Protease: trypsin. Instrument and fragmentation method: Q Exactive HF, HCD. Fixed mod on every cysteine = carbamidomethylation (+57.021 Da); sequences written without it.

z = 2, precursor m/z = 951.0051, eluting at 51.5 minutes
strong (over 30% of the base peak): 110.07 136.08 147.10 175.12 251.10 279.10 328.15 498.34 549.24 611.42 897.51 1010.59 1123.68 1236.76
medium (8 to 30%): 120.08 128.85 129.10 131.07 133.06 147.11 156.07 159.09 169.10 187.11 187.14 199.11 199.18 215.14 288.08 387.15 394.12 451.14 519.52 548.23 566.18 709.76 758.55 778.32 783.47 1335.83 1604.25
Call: DYDGDVLIINGDIPLIR 99%
PTMs: none | Chemical formula: C85H137N21O28 | Explained intensity: 61% | Backbone bonds with an ion: 12 of 16 | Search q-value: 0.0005 | Observed mass: 1899.996 Da
Fragment matches: immonium Y at 136.08 | y1 at 175.12 | a2 at 251.10 | b2 at 279.10 | DGD internal at 288.08 | b3 at 394.12 | b4 at 451.14 | y4 at 498.34 | b5 at 566.18 | y5 at 611.42 | b7 at 778.32 | y7 at 783.47 | y8 at 897.51 | y9 at 1010.59 | y10 at 1123.68 | y11 at 1236.76 | y12 at 1335.83